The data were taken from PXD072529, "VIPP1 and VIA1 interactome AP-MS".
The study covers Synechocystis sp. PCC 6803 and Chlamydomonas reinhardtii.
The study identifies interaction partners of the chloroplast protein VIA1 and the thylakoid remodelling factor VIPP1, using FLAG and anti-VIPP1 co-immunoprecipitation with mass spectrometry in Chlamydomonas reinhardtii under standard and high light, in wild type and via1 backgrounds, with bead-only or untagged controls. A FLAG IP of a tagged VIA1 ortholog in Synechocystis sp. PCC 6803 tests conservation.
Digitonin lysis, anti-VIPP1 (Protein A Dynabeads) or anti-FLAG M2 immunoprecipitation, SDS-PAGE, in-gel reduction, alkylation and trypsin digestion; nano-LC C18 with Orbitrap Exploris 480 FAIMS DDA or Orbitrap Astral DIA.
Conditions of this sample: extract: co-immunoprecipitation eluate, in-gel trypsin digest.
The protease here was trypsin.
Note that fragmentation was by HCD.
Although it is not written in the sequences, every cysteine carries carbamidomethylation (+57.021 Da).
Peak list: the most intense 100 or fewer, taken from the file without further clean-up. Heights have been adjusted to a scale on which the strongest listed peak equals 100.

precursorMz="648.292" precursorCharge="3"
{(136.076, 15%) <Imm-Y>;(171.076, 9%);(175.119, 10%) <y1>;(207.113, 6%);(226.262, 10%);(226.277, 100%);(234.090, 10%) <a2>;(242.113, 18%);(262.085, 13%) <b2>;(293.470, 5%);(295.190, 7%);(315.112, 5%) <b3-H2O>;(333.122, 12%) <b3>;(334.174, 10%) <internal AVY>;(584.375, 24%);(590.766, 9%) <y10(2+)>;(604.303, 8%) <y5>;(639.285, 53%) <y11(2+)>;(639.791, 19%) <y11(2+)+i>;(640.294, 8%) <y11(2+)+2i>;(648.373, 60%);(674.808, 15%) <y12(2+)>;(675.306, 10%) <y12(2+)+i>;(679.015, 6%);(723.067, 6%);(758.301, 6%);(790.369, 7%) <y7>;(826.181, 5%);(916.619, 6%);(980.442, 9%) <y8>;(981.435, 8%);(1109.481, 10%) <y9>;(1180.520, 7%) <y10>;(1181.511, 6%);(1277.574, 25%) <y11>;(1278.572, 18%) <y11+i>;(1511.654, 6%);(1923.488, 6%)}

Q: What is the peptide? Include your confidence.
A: TCAVYAPAEW(kyn)ADKDADR
P(correct): 0.90
Lower-ranked matches: nothing close

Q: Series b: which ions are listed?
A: b2 and b3.